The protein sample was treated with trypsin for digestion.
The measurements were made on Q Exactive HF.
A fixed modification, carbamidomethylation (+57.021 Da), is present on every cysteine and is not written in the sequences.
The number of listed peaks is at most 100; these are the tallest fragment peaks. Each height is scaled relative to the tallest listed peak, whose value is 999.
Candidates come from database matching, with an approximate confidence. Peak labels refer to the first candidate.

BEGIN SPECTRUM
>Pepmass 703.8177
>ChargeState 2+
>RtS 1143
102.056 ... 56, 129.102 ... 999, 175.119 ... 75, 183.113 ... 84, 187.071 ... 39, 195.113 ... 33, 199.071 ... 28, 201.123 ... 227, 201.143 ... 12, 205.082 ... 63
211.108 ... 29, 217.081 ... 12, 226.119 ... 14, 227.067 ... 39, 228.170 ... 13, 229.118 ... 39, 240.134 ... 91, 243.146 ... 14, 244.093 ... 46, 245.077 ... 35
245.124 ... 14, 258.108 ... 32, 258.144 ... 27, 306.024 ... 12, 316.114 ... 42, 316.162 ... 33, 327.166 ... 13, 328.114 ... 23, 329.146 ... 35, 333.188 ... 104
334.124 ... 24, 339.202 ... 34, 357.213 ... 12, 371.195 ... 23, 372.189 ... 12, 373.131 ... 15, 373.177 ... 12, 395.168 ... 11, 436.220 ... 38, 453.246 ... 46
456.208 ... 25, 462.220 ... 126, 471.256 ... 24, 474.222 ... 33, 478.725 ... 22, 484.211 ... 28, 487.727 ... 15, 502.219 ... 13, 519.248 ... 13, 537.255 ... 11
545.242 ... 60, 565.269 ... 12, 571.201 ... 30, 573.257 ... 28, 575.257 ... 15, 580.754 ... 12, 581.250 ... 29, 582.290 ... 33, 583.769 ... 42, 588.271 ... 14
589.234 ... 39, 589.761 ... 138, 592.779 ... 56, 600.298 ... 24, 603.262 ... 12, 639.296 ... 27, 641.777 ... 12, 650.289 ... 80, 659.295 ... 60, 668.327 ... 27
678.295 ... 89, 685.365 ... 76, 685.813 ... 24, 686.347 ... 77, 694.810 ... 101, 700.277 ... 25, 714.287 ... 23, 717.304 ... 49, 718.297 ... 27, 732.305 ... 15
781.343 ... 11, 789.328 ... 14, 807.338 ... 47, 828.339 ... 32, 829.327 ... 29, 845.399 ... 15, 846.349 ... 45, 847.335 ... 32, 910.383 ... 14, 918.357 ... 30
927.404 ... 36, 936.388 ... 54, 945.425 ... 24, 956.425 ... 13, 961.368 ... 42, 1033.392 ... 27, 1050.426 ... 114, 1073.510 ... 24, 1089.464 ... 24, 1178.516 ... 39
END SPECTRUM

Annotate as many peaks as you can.
m/z 205.082: y2+ +DA
m/z 334.124: y3+ +E
m/z 462.220: y4+ +K
m/z 678.295: y6+ +SE
m/z 807.338: y7+ +E
m/z 1050.426: y9+ +NE
m/z 1178.516: y10+ +K
m/z 589.761: y10++
m/z 639.296: y11++ +V
m/z 229.118: b2+ +EV
m/z 357.213: b3+ +K
m/z 471.256: b4+ +N
m/z 600.298: b5+ +E
m/z 1073.510: b9+
m/z 537.255: b9++
m/z 659.295: b11++ +ED
m/z 187.071: y2-H2O+
m/z 316.114: y3-H2O+
m/z 573.257: y5-H2O+
m/z 789.328: y7-H2O+
m/z 395.168: y7-H2O++
m/z 1033.392: y9-NH3+
m/z 580.754: y10-H2O++
m/z 581.250: y10-NH3++
m/z 211.108: b2-H2O+
m/z 339.202: b3-H2O+
m/z 453.246: b4-H2O+
m/z 582.290: b5-H2O+
m/z 927.404: b8-H2O+
m/z 592.779: b10-H2O++
m/z 650.289: b11-H2O++
m/z 102.056: a1+
m/z 201.123: a2+
m/z 694.810: parent-H2O++
m/z 372.189: int KNE
m/z 474.222: int ESEK

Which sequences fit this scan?
EVKNEESEKEDA
Certainty: near certain